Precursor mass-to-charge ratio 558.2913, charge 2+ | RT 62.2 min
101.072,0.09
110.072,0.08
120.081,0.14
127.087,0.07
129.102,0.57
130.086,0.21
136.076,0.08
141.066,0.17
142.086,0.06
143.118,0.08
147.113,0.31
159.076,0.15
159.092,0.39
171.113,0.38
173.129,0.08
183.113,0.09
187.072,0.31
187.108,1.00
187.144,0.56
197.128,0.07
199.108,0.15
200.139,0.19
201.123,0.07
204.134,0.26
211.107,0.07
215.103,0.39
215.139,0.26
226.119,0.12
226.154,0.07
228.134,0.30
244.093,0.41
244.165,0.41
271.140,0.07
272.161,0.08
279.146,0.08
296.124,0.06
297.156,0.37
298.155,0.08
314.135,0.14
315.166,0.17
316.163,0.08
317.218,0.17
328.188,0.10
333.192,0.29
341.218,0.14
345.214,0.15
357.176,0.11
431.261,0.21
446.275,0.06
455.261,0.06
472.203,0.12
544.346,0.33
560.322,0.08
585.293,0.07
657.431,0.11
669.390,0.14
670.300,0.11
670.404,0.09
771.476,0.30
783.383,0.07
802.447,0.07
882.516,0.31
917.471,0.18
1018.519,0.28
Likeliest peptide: PTDLENIWK
Certainty: very strong, 99%
Mods: none
Chemical formula: C51H78N12O16
Cleavages seen: 7 of 8
Neutral mass: 1114.568 Da
Residues the ladder does not order: L4-E5
Interpreted peaks:
- 129.102: y1-H2O
- 130.086: y1-NH3
- 147.113: y1
- 159.092: immonium W
- 171.113: a2
- 199.108: b2
- 296.124: b3-H2O
- 314.135: b3
- 316.163: y2-NH3
- 333.192: y2
- 357.176: internal LEN
- 446.275: y3
- 472.203: internal DLEN
- 560.322: y4
- 670.300: b6
- 783.383: b7
- 802.447: y6
- 917.471: y7
- 1018.519: y8

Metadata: This sample is of Drosophila melanogaster origin. The protease used was trypsin. Tandem mass spectra were obtained on Q Exactive by means of HCD fragmentation.